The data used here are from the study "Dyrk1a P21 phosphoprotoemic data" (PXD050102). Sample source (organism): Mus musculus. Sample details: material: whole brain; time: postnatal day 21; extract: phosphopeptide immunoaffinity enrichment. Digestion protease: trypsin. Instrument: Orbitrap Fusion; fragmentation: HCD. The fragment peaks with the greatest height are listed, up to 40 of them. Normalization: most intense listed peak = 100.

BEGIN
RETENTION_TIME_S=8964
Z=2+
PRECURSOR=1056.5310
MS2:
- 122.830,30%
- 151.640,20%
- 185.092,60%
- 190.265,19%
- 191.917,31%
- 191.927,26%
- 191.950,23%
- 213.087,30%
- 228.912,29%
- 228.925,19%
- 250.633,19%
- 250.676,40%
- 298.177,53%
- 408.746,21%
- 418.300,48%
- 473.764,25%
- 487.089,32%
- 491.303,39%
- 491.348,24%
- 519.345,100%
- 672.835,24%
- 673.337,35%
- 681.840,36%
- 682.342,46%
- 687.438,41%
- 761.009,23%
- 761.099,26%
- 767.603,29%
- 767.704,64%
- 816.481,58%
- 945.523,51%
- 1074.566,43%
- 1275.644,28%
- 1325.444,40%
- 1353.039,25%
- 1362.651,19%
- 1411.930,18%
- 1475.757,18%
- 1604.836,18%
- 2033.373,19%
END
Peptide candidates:
1) [+304.2071]-LTPAEEESNSLQLLS[+79.9663]P (secure)
Modified residues: a TMTpro tag on the N-terminus and phosphorylation on S15 | Molecular formula: C82[13C]7H148N19[15N]2O35P | Calculated mass: 2111.0360 Da | Cleavages seen: 8 of 15 | Species: Mus musculus | Precursor neutral mass: 2111.047 Da | Order not fixed by the main ion series: P3-A4, S8-N9, S10-L11, Q12-P16
Marked peaks: 185.092 [y2-H3PO4+] | 298.177 [y3-H3PO4+] | 418.300 [b1+] | 491.348 [a2+] | 519.345 [b2+] | 687.438 [b4+] | 816.481 [b5+] | 945.523 [b6+] | 1074.566 [b7+] | 1275.644 [b9+] | 1475.757 [b11+]